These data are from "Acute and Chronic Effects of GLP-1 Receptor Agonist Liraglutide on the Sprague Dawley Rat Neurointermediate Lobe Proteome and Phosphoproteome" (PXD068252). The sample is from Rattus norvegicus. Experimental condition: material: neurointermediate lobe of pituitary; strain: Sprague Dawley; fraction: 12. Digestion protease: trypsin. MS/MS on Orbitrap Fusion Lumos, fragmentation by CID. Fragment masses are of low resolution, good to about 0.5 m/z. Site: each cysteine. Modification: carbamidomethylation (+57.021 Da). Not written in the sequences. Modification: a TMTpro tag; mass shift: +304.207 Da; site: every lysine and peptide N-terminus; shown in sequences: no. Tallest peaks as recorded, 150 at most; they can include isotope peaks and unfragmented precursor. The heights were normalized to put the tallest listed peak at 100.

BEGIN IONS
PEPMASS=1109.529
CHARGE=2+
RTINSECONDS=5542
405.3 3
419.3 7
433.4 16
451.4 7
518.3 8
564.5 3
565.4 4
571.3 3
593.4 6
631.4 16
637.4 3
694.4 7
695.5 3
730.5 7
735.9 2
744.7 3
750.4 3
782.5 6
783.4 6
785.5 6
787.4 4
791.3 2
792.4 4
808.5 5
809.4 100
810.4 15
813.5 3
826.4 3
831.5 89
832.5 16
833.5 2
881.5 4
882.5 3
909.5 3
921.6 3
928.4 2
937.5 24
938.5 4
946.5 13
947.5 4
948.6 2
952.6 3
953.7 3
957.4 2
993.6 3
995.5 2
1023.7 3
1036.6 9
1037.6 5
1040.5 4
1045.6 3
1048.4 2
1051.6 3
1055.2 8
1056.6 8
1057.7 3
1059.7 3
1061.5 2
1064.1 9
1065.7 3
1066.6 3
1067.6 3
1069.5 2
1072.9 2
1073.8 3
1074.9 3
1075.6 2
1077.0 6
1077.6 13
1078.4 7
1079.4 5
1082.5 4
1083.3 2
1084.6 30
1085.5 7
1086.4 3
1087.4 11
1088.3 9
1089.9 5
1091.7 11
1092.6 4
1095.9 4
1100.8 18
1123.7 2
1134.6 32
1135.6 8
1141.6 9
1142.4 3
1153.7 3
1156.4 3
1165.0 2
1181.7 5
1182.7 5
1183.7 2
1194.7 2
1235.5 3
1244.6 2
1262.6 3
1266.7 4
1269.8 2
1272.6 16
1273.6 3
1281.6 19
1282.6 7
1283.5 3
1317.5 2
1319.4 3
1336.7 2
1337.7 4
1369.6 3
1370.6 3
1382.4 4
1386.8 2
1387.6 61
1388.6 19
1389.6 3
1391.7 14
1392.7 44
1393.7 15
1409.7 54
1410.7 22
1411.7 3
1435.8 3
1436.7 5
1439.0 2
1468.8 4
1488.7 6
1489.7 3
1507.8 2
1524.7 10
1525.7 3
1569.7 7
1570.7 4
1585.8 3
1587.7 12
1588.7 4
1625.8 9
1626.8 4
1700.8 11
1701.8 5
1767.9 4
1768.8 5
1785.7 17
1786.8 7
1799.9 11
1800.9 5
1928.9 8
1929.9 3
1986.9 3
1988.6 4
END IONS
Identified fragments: 419.3 = y3 +EDR, 518.3 = y4 +V, 631.4 = y5 +L, 730.5 = y6 +V, 831.5 = y7 +T, 946.5 = y8 +D, 1077.6 = y9 +M, 1134.6 = y10 +G, 1281.6 = y11 +F, 1409.7 = y12 +Q, 1524.7 = y13 +D, 1625.8 = y14 +T, 1785.7 = y15 +C, 433.4 = b1 +Q, 593.4 = b2 +C, 694.4 = b3 +T, 809.4 = b4 +D, 937.5 = b5 +Q, 1084.6 = b6 +F, 1141.6 = b7 +G, 1272.6 = b8 +M, 1387.6 = b9 +D, 1488.7 = b10 +T, 1587.7 = b11 +V, 1700.8 = b12 +L, 1799.9 = b13 +V, 1928.9 = b14 +E, 1391.7 = y12-18, 1392.7 = y12-17, 1507.8 = y13-17, 791.3 = b4-18, 792.4 = b4-17, 1066.6 = b6-18, 1067.6 = b6-17, 1123.7 = b7-18, 1369.6 = b9-18, 1370.6 = b9-17, 1569.7 = b11-18, 405.3 = a1, 565.4 = a2, 909.5 = a5, 1056.6 = a6, 1244.6 = a8, 1100.8 = p-18(2+), 695.5 = b3 iso1, 810.4 = b4 iso1, 832.5 = y7 iso1, 938.5 = b5 iso1, 947.5 = y8 iso1, 1085.5 = b6 iso1, 1135.6 = y10 iso1, 1142.4 = b7 iso1, 1273.6 = b8 iso1, 1282.6 = y11 iso1, 1388.6 = b9 iso1, 1393.7 = y12-17 iso1, 1410.7 = y12 iso1, 1489.7 = b10 iso1, 1525.7 = y13 iso1, 1588.7 = b11 iso1, 1626.8 = y14 iso1, 1701.8 = b12 iso1, 1786.8 = y15 iso1, 1800.9 = b13 iso1, 1929.9 = b14 iso1
Peptide matches:
1. QCTDQFGMDTVLVEDR, 0.99
Mods: only the fixed ones
Chemical formula: C86[13C]7H149N23[15N]2O33S2
Matched intensity: 73%
Cleavages seen: 14 of 15
Source protein: FAM20 C-terminal domain-containing protein (Fam20b, A6ID16)
Protein positions: 388-403
Species: Rattus norvegicus
Measured neutral mass: 2217.043 Da
Residues the ladder does not order: D15-R16